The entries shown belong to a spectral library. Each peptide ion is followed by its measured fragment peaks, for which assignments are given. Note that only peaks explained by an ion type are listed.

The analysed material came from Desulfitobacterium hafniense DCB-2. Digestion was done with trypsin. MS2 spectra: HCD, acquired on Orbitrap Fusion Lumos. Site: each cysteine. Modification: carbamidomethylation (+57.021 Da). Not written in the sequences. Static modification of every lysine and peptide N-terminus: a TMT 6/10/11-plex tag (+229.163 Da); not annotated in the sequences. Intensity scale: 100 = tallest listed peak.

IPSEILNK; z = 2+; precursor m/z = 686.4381
[167.082, 2%] internal-PS-H2O|[185.093, 2%] internal-PS|[230.171, 100%] cleaved tag|[296.125, 5%] internal-PSE-H2O|[314.136, 11%] internal-PSE
[315.261, 39%] a1|[343.256, 34%] b1|[376.278, 11%] y1|[427.220, 7%] internal-PSEI|[473.294, 2%] y2-NH3
[490.321, 15%] y2|[540.305, 2%] internal-PSEIL|[603.406, 16%] y3|[656.385, 6%] b4|[716.490, 7%] y4
[769.470, 5%] b5|[845.534, 4%] y5|[882.553, 3%] b6|[932.565, 6%] y6|[1011.609, 3%] y7-H2O
[1012.592, 4%] y7-NH3|[1029.619, 64%] y7
How sure: 99%

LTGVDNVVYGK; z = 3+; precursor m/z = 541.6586
[136.076, 24%] imm(Y)|[230.078, 8%] internal-DN|[230.171, 28%] cleaved tag|[315.261, 4%] a1|[343.256, 11%] b1
[376.278, 18%] y1|[433.299, 65%] y2|[444.304, 7%] b2|[501.326, 26%] b3|[572.400, 8%] a4
[596.363, 88%] y3|[600.395, 27%] b4|[695.432, 26%] y4|[715.422, 62%] b5|[801.470, 9%] a6
[811.454, 3%] b6-H2O|[812.442, 2%] b6-NH3|[829.465, 100%] b6|[900.539, 12%] a7|[928.534, 22%] b7
[1027.603, 4%] b8
How sure: 99%

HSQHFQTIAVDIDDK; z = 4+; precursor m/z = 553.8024
[110.072, 15%] imm(H)|[120.081, 9%] imm(F)|[201.124, 23%] internal-DI-CO|[215.104, 5%] internal-VD|[229.119, 6%] internal-DI
[230.171, 29%] cleaved tag|[276.136, 5%] internal-FQ|[360.195, 39%] b4^2|[367.231, 7%] b1|[376.278, 61%] y1
[433.730, 28%] b5^2|[454.264, 7%] b2|[491.306, 63%] y2|[497.759, 58%] b6^2|[539.278, 100%] b7-H2O^2
[548.283, 44%] b7^2|[582.323, 29%] b3|[588.322, 9%] y3-H2O|[595.820, 15%] b8-H2O^2|[604.826, 13%] b8^2
[606.333, 95%] y3|[640.344, 22%] b9^2|[691.387, 9%] a4|[719.382, 32%] b4|[719.419, 5%] y4
[747.392, 7%] b11^2|[834.445, 9%] y5|[838.456, 5%] a5|[866.451, 16%] b5
How sure: 99%